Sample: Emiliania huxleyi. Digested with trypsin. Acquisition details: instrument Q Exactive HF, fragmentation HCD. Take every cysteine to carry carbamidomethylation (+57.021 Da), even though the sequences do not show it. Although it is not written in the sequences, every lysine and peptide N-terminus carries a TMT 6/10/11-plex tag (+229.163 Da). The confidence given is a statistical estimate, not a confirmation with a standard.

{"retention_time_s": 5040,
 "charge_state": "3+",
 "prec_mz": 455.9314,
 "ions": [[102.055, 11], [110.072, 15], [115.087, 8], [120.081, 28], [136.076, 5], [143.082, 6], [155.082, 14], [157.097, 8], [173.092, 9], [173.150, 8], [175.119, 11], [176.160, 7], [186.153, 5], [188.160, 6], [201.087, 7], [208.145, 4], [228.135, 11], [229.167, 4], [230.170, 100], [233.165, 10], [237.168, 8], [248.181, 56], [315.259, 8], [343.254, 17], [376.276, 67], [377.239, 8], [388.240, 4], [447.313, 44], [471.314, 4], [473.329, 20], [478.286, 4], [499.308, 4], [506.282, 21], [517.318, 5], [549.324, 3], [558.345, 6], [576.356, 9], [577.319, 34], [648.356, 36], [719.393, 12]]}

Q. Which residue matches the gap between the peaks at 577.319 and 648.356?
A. The gap is 71.037, which matches alanine (A), residue mass 71.037.

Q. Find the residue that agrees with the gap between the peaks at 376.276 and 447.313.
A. Observed 71.037, residue mass 71.037, matched to alanine (A).

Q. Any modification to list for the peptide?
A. No, none to report.

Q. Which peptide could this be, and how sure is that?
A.
1. FEAAAAEAK (prob. 99%)

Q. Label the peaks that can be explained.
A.
376.276	y(1)
447.313	y(2)
576.356	y(3)
377.239	b(1)
506.282	b(2)
577.319	b(3)
648.356	b(4)
719.393	b(5)
558.345	y(3)-H2O
478.286	a(2)
549.324	a(3)
115.087	int(AA-CO)
143.082	int(AA)
173.092	int(EA-CO)
201.087	int(EA)
102.055	imm. E
120.081	imm. F
230.170	whole tag